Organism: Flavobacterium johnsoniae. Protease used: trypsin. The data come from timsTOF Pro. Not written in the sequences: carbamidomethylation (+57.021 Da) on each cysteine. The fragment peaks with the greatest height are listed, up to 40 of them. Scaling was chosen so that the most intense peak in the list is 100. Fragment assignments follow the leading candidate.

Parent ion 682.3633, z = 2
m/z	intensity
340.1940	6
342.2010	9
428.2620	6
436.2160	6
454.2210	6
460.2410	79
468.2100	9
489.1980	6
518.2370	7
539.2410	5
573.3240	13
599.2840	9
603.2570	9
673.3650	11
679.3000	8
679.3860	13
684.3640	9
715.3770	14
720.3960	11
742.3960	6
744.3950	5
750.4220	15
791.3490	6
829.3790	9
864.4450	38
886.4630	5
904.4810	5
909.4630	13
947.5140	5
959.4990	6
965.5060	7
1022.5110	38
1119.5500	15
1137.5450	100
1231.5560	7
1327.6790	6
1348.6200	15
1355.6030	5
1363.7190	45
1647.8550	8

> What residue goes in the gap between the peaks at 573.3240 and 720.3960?
Delta = 147.0720; match: phenylalanine (F) (residue mass 147.0684).

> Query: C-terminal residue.
Lysine, K.

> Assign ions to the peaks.
460.2410 y4, 573.3240 y5, 720.3960 y6, 864.4450 y8, 965.5060 y9, 1022.5110 y10, 1137.5450 y11, 342.2010 b3, 904.4810 b9, 1119.5500 y11-H2O, 886.4630 b9-H2O, 673.3650 p-H2O++, 1363.7190 p

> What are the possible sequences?
LIDGTGSFLPESK - very strong, 99%

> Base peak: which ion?
Peak m/z 1137.5450 -> y11: the last 11 residues (DGTGSFLPESK), charge 1+.